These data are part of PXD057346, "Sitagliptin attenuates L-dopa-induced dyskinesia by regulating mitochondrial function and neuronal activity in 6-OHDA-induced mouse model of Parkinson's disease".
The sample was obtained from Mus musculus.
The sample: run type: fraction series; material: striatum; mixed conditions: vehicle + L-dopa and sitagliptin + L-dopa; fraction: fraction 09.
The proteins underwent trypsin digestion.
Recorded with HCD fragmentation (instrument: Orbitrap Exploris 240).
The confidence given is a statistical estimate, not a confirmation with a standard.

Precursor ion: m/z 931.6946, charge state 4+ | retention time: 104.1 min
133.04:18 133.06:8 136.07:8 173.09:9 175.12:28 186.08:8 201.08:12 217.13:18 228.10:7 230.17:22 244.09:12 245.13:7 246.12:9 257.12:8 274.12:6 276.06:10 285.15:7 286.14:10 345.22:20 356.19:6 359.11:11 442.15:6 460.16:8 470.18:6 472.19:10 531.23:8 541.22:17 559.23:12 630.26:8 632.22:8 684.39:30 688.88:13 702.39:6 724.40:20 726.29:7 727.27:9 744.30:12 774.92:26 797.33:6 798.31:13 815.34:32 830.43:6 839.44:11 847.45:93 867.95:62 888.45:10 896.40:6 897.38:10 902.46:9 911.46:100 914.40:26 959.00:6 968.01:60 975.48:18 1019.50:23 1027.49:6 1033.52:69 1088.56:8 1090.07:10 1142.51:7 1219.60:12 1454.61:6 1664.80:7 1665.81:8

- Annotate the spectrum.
  175.12,y1
345.22,y3
684.39,y6
847.45,y7
1019.50,y9
688.88,y10++
724.40,y11++
774.92,y12++
839.44,y13++
867.95,y14++
911.46,y15++
968.01,y16++
1033.52,y17++
1090.07,y18++
201.08,b2
460.16,b5
559.23,b6
630.26,b7
744.30,b8
815.34,b9
914.40,b10
1027.49,b11
1142.51,b12
830.43,y7-NH3
902.46,y15-H2O++
959.00,y16-H2O++
442.15,b5-H2O
541.22,b6-H2O
726.29,b8-H2O
727.27,b8-NH3
797.33,b9-H2O
798.31,b9-NH3
896.40,b10-H2O
897.38,b10-NH3
173.09,a2
531.23,a6
186.08,internal AN
217.13,internal IM-CO
244.09,internal DGA
245.13,internal IM
246.12,internal C[+57.0215]I-CO
257.12,internal ANA
274.12,internal C[+57.0215]I
276.06,internal DC[+57.0215]
285.15,internal VAN
286.14,internal DVA
356.19,internal VANA
359.11,internal DGAD
133.04,Imm-C(cam)
136.07,Imm-Y
230.17,tag ion

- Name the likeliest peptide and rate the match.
  AEGSDVANAVLDGADC[+57.0215]IMLSGETAK[+229.1629]GDYPLEAVR (prob. 0.99)

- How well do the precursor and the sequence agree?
  m/z (calc) = 931.7065; error = -12.8 ppm.

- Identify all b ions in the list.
  b2, b5, b6, b7, b8, b9, b10, b11 and b12.